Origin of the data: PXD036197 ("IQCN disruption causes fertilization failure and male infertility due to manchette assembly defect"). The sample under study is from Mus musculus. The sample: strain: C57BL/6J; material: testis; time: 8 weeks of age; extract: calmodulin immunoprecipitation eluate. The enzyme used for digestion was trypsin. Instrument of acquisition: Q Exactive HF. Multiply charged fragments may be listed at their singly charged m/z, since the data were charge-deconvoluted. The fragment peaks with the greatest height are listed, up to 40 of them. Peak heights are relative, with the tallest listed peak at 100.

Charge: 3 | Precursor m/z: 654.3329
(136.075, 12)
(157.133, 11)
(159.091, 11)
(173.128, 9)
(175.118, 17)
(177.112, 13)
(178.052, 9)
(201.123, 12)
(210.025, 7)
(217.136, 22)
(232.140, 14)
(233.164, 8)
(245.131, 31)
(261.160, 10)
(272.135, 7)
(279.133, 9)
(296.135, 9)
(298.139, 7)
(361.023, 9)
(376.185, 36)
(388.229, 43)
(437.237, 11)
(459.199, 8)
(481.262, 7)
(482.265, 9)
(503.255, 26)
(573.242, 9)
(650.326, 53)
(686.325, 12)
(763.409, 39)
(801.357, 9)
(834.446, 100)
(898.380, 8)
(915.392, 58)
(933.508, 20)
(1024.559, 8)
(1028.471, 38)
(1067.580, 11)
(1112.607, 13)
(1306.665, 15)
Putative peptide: ASHYNLDNLVAIFDVNR 0.99
Modifications: none
Elemental formula: C87H133N25O27
Theoretical neutral mass: 1959.9803 Da
Error: -1.7 ppm
From protein: Transketolase-like protein 2 (Tktl2, Q9D4D4)
Neutral mass: 1959.977 Da
What each peak is: 175.118 = y1 +R, 388.229 = y3 +VN, 503.255 = y4 +D, 650.326 = y5 +F, 763.409 = y6 +I, 834.446 = y7 +A, 933.508 = y8 +V, 296.135 = b3 +ASH, 459.199 = b4 +Y, 573.242 = b5 +N, 686.325 = b6 +L, 801.357 = b7 +D, 915.392 = b8 +N, 1028.471 = b9 +L, 272.135 = y2-NH3, 898.380 = b8-NH3, 233.164 = internal IF-CO, 261.160 = internal IF, 376.185 = internal IFD, 136.075 = immonium Y